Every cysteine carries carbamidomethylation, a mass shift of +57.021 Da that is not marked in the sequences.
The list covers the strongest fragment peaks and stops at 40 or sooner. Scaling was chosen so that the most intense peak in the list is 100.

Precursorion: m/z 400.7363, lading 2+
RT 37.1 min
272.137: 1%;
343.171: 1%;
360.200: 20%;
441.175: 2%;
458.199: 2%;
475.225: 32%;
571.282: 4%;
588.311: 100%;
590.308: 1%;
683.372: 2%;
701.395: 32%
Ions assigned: 272.14 (y2-NH3), 343.17 (y3-NH3), 360.20 (y3), 458.20 (y4-NH3), 475.23 (y4), 571.28 (y5-NH3), 588.31 (y5), 683.37 (y6-H2O), 701.40 (y6)
Interpretation: VLLDANR
Estimated confidence: 99%
Mods: none; Molecular formula: C34H61N11O11; Precursor mass error: +3.6 ppm; Explained intensity: 99%; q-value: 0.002; From protein: Tail fiber protein (A0A6M4B9N9); Neutral mass: 799.458 Da

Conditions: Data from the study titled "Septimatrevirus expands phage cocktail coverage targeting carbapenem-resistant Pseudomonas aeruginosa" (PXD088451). Proteolytic enzyme: trypsin. Note that the instrument was timsTOF HT.